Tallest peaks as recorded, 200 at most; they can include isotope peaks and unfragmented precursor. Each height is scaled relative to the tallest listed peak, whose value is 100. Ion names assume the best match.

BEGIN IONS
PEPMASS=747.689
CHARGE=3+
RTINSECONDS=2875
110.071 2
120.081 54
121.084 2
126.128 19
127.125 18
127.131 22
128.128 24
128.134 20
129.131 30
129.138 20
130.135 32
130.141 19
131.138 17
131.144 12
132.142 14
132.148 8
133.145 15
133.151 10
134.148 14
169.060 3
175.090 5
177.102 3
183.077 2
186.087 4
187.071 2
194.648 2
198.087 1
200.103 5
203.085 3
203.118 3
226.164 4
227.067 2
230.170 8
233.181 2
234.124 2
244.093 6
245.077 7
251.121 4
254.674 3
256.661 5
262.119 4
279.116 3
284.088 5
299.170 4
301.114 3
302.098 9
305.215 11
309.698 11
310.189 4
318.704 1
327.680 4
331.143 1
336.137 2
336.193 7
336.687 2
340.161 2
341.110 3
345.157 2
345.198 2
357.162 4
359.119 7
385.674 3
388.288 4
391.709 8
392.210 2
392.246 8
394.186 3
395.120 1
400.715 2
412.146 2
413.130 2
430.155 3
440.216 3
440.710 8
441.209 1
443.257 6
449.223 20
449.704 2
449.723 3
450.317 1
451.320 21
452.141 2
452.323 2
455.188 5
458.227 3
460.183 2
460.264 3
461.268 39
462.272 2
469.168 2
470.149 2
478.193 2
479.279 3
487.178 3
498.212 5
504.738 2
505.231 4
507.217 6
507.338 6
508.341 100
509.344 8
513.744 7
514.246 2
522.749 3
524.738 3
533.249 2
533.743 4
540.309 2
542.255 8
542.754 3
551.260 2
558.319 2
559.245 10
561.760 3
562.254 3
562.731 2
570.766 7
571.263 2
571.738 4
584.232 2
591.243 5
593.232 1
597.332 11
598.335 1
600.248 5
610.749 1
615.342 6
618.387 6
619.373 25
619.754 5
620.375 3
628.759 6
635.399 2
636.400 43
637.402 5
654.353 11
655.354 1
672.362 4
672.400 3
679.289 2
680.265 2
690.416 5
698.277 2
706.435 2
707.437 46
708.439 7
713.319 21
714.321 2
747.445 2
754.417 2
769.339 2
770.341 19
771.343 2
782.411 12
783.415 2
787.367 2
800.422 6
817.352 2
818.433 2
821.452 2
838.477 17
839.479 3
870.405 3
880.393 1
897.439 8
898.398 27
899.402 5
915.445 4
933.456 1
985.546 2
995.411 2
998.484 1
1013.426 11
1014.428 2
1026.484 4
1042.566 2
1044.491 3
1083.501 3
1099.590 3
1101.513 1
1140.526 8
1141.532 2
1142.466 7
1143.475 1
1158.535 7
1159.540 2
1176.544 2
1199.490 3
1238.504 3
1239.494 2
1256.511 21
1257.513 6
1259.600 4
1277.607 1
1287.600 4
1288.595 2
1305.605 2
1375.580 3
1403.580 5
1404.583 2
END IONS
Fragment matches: 508.341 is y2 | 120.081 is immonium F | 707.437 is y4 | 636.400 is y3 | 461.268 is b2-H3PO4 | 130.135 is tag reporter | 129.131 is tag reporter | 898.398 is b6 | 619.373 is y3-NH3 | 128.128 is tag reporter | 127.131 is tag reporter | 713.319 is b4 | 451.320 is y1 | 1256.511 is b10 | 129.138 is tag reporter | 128.134 is tag reporter | 770.341 is b5 | 126.128 is tag reporter | 130.141 is tag reporter | 127.125 is tag reporter | 131.138 is tag reporter | 838.477 is y5 | 133.145 is tag reporter | 134.148 is tag reporter | 132.142 is tag reporter | 131.144 is tag reporter | 1013.426 is b7 | 305.215 is intact tag | 133.151 is tag reporter | 559.245 is b2 | 302.098 is int. DEG | 132.148 is tag reporter | 509.344 is y2 iso1 | 392.246 is b1 | 1158.535 is b10-H3PO4 | 359.119 is int. DEGG | 245.077 is int. DE | 708.439 is y4 iso1 | 1142.466 is b8 | 615.342 is b4-H3PO4 | 800.422 is b6-H3PO4 | 244.093 is int. QD | 618.387 is y3-H2O | 1257.513 is b10 iso1 | 690.416 is y4-NH3 | 284.088 is int. DEG-H2O | 899.402 is b6 iso1 | 200.103 is int. AQ | 637.402 is y3 iso1 | 175.090 is int. MA-CO | 1403.580 is b11 | 455.188 is int. PGGQD | 262.119 is int. GGF | 186.087 is int. GQ | 251.121 is int. FM-CO | 915.445 is b7-H3PO4 | 310.189 is y3-NH3++ | 226.164 is y1++ | 672.362 is b5-H3PO4 | 839.479 is y5 iso1 | 1099.590 is y8 | 301.114 is int. GQD | 169.060 is int. EG-H2O | 620.375 is y3-NH3 iso1 | 1375.580 is a11 | 203.085 is int. MA | 254.674 is y2++ | 1044.491 is b8-H3PO4 | 279.116 is int. FM | 870.405 is a6 | 1238.504 is b10-H2O | 1199.490 is b9 | 430.155 is int. GQDE | 821.452 is y5-NH3 | 462.272 is b2-H3PO4 iso1 | 714.321 is b4 iso1 | 1159.540 is b10-H3PO4 iso1 | 1305.605 is b11-H3PO4 | 1014.428 is b7 iso1 | 985.546 is y6 | 340.161 is int. PGGQ | 187.071 is int. EG | 771.343 is b5 iso1 | 995.411 is b7-H2O | 121.084 is immonium F iso1 | 584.232 is int. PGGQDE | 1042.566 is y7 | 227.067 is int. DE-H2O | 558.319 is b3-H3PO4 | 452.323 is y1 iso1 | 336.137 is int. GFM | 1404.583 is b11 iso1 | 318.704 is y3++ | 1101.513 is b9-H3PO4 | 331.143 is int. MAQ | 1143.475 is b8 iso1 | 880.393 is b6-H2O
Assignment: [TMTpro]-SS[Phospho]PGGQDEGGFMAQGK[TMTpro]
Estimated confidence: firm
Could also be: none
Elemental formula: C79[13C]14H148N21[15N]4O34PS; Monoisotopic mass: 2240.0430 Da; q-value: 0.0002; Source protein: Paxillin (PXN, P49023); Position in protein: 302-317; Taxon: Homo sapiens; Residues the ladder does not order: P3-G4

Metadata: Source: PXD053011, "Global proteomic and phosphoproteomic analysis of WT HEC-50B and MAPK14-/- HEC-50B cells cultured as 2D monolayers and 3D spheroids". Organism: Homo sapiens. Recorded for this sample: strain: HEC-50B; material: cells; time: 12 days culture; extract: phosphopeptides (Fe-NTA enrichment); mixed conditions: wild type and MAPK14 knockout, 2D monolayer and 3D spheroid; fraction: 1. Enzyme: trypsin. The instrument in this experiment was Orbitrap Exploris 480; ions were fragmented by HCD.